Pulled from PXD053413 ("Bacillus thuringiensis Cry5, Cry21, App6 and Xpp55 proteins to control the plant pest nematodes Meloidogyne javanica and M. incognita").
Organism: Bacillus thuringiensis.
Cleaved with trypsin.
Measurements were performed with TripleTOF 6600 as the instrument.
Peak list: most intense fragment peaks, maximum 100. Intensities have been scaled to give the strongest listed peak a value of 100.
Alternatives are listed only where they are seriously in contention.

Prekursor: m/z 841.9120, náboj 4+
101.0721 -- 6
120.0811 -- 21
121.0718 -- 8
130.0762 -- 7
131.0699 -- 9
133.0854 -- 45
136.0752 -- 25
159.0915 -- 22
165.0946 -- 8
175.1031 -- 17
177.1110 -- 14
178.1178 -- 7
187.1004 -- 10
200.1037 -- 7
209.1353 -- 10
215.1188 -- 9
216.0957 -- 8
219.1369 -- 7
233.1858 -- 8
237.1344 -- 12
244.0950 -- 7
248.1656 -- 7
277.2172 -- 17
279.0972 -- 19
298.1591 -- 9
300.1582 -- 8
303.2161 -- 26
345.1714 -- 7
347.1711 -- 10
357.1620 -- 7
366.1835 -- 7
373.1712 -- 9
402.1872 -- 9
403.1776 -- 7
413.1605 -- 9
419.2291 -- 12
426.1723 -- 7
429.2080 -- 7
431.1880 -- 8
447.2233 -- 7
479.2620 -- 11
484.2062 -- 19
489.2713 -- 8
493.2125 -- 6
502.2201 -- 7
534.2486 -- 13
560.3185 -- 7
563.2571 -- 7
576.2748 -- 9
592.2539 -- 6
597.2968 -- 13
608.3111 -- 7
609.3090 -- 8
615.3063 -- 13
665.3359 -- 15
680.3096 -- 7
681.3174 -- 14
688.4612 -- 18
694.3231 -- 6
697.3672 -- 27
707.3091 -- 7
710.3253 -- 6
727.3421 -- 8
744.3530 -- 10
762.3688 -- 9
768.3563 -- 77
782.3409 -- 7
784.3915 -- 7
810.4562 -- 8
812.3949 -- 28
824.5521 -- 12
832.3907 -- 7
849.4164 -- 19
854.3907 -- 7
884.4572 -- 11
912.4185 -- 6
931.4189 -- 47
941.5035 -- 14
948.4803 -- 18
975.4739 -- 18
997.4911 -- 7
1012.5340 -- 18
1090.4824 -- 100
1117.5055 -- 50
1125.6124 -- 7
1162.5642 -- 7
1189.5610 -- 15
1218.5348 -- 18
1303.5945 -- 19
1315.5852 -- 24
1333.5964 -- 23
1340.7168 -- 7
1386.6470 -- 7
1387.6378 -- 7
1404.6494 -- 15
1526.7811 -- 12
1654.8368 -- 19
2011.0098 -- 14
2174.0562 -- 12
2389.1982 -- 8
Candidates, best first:
* ESVDALFVNSQYDQLQADTNIAMIHAADKR picked at isotope +1: 0.90
Mods: none | Calculated mass: 3362.6201 Da | Cleavages seen: 19 of 29 | Measured neutral mass: 3363.619 Da (M+1 peak)
Peak labels: y6 = 697.37 | y2 = 303.22 | imm Y = 136.08 | imm F = 120.08 | y15 = 1654.84 | b5-H2O = 484.21 | b9 = 975.47 | y9 = 1012.53 | y17++ = 948.48 | y18 = 2011.01 | y8 = 941.50 | b6 = 615.31 | b6-H2O = 597.30 | y14 = 1526.78 | y19 = 2174.06 | y16++ = 884.46 | b7-H2O = 744.35 | b7 = 762.37 | SVDA internal = 373.17 | b4-H2O = 413.16 | y4 = 489.27 | y7 = 810.46 | y21 = 2389.20 | DAL internal = 300.16 | y5 = 560.32 | y10 = 1125.61 | y12 = 1340.72 | VNSQ internal = 429.21 | DALF internal = 447.22 | b5 = 502.22 | y18-NH3++ = 997.49 | imm Q = 101.07
Another precursor seems to contribute: HVEIEGFYDVNTWYSFDGNTK, charge 3, m/z 841.05; its peaks: b2 = 237.13 | y4 = 419.23 | b4 = 479.26 | y6 = 681.32 | y7 = 768.36 | b7 = 812.39 | y8 = 931.42 | b9 = 1090.48 | b10 = 1189.56 | b11 = 1303.59 | b12 = 1404.65